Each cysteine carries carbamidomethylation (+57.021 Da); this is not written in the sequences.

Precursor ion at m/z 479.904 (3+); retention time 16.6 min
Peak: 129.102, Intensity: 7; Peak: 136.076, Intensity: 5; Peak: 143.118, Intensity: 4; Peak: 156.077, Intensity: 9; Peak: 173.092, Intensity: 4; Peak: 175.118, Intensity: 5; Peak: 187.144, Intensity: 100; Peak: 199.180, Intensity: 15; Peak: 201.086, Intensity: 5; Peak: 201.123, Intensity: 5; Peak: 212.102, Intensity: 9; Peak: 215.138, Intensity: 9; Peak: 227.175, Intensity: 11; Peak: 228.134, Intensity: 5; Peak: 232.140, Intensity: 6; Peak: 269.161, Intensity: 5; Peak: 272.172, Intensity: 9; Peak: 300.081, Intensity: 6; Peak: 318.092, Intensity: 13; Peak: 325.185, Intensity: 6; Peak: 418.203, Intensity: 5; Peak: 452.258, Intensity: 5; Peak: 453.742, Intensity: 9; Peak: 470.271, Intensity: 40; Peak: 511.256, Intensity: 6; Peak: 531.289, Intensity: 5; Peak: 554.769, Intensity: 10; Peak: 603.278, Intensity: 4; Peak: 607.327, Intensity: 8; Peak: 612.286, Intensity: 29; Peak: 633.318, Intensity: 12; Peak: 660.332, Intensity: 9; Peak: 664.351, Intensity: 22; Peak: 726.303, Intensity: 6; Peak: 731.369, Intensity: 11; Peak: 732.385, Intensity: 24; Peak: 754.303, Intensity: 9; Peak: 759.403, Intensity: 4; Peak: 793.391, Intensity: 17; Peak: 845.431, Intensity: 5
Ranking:
* TIDSDLEGHPTPR - secure
Formula: C60H96N18O23
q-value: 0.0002
Taxon: Stylophora pistillata
Precursor neutral mass: 1436.690 Da
Annotated peaks:
* 175.118 = y1
* 187.144 = a2
* 215.138 = b2
* 272.172 = y2
* 300.081 = int DSD-H2O
* 318.092 = int DSD
* 452.258 = y4-H2O
* 453.742 = y8^2
* 470.271 = y4
* 511.256 = y9^2
* 554.769 = y10^2
* 603.278 = y11-H2O^2
* 607.327 = y5
* 612.286 = y11^2
* 664.351 = y6
* 793.391 = y7

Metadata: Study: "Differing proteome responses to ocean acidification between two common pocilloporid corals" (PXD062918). Origin (species): Stylophora pistillata. The study asks how two pocilloporid corals, Stylophora pistillata and Pocillopora damicornis, adjust their proteomes to ocean acidification. Colonies were kept for about two months in seawater at control (~480 ppm), moderate (~940 ppm) or high (~2800 ppm) pCO2, and whole-body tissue was analysed by label-free quantitative proteomics with three or more replicates per species and treatment. Experimental condition: material: whole body tissue; treatment: seawater pCO2 ~940 ppm; time: 62 days; medium: seawater at 28 C; method: Q Exactive HF, label-free. Peptides were generated by digestion with trypsin. Frag. method: HCD.